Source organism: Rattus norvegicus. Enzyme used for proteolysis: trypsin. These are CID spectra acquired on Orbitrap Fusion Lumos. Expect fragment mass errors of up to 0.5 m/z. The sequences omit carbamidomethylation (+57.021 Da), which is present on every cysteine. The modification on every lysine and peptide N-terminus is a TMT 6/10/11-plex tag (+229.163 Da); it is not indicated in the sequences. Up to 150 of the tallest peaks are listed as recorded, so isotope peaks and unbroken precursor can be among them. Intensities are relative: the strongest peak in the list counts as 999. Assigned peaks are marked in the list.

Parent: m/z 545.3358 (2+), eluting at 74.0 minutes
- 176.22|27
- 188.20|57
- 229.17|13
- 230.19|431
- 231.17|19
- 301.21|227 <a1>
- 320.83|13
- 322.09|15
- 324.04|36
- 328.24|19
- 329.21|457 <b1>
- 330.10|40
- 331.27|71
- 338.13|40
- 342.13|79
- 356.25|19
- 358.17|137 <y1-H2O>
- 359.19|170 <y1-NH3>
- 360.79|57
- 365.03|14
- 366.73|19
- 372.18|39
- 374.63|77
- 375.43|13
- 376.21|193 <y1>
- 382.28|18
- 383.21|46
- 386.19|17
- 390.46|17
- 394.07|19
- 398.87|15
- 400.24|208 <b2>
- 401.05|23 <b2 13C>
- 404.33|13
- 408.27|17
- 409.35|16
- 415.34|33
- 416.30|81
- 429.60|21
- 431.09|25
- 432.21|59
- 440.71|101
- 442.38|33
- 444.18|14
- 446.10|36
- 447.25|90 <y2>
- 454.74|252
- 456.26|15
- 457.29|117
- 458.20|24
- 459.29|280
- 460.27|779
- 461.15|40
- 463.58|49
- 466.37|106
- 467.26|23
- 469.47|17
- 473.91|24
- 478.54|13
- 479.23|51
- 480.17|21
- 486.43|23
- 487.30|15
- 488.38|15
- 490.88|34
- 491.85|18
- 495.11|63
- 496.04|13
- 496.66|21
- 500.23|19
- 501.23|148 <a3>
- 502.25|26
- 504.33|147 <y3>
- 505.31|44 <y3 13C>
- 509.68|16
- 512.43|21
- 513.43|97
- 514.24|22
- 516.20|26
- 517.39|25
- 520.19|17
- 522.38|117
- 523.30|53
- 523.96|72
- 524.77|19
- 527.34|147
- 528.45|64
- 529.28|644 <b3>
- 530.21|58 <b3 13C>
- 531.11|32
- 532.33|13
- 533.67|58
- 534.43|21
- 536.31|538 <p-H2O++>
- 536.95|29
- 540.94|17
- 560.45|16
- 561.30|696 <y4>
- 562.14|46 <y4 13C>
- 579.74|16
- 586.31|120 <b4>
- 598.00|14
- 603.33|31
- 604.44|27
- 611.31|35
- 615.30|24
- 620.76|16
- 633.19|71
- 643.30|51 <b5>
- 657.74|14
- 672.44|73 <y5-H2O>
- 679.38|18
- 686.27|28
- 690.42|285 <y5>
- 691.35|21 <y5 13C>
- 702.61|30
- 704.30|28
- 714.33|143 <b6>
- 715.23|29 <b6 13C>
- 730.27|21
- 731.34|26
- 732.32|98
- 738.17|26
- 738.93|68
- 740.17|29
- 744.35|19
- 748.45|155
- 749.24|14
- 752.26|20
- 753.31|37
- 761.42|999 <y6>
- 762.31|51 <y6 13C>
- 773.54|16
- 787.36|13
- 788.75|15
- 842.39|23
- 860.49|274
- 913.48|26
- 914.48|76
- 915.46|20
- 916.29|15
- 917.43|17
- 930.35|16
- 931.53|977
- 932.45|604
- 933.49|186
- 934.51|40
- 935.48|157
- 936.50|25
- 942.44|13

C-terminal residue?
Lysine, written K.

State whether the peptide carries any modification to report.
No, none to report.

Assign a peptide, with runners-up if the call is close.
{"VAEGGAK": "firm, 99%"}

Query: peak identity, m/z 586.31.
For m/z 586.31, the assignment is b4: the first 4 residues (VAEG), charge 1+.